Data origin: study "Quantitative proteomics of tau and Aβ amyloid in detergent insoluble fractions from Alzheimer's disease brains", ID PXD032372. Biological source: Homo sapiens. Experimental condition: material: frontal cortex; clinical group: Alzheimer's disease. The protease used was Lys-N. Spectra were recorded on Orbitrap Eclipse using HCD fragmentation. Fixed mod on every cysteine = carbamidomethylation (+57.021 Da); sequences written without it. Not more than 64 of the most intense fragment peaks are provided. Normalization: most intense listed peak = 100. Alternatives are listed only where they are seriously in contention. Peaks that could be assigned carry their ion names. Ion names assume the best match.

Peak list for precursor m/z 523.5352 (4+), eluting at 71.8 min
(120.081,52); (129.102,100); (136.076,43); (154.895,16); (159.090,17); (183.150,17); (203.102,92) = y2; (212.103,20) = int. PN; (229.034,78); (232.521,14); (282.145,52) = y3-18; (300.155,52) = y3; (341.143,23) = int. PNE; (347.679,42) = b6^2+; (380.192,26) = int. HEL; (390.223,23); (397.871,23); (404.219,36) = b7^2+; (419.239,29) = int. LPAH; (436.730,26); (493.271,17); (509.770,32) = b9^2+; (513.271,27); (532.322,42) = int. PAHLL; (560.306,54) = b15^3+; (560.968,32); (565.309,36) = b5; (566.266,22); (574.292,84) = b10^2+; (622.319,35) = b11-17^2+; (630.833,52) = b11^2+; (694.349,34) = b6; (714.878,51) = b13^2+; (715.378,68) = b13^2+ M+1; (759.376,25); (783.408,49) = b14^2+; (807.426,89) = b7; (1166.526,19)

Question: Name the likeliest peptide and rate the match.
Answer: KLEGHELPNELPAHLLPPS, 0.99

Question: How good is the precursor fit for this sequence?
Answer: Referenced to the computed m/z of 523.5363, the error is -2.1 ppm.

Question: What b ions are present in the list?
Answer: b5, b6, b7, b9, b10, b11, b13, b14 and b15.